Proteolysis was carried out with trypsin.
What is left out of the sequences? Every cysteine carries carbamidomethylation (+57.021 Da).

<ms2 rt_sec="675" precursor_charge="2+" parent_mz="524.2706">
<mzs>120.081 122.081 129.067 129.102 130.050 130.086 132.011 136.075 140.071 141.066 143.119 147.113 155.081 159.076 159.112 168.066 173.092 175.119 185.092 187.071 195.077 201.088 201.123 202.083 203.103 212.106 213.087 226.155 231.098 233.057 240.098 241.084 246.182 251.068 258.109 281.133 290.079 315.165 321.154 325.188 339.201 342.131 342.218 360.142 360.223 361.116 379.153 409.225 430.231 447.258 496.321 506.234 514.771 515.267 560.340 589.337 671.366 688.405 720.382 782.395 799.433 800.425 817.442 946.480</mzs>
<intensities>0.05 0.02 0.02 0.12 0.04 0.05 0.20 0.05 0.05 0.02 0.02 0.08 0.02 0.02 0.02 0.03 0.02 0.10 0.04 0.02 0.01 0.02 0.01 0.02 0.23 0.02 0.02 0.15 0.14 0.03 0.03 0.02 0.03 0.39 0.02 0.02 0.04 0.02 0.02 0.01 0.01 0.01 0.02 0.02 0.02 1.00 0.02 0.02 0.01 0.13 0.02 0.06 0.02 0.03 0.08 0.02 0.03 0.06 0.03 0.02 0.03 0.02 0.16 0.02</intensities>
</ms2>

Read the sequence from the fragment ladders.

Precursor m/z 524.2706 at 2+ works out to 1046.527 Da neutral mass.

y-ion ladder, read starting at the C-terminus, from H2O plus a proton (19.018):
y1 147.113: +128.095 = K
y2 246.182: +99.069 = V
y3 360.223: +114.041 = N
y4 447.258: +87.035 = S
y5 560.340: +113.082 = L/I
y6 688.405: +128.065 = Q
y7 817.442: +129.037 = E
y8 946.480: +129.038 = tentatively E
From the last y ion up to MH+: 101.05 = T

b series, read from the N-terminus, beginning at a proton (1.007):
b2 231.098: +230.091 = a gap that may be E + T, or M + V (this step gives no order)
b3 360.142: +129.044 = E

Sequence with mass gaps: T<129.038>EQLSNVK. Any L could be I.

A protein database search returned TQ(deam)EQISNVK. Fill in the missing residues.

129.038: Q(deam), 129.043 by calculation
The peptide's calculated mass is 1046.524 Da.

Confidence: secure, 99%
Matched peaks: 129.10 y1-H2O; 130.09 y1-NH3; 147.11 y1; 203.10 a2; 213.09 b2-H2O; 231.10 b2; 246.18 y2; 315.17 int(ISN); 342.13 b3-H2O; 360.14 b3; 360.22 y3; 409.23 y7++; 430.23 y4-NH3; 447.26 y4; 515.27 p-H2O++; 560.34 y5; 671.37 y6-NH3; 688.41 y6; 799.43 y7-H2O; 817.44 y7; 946.48 y8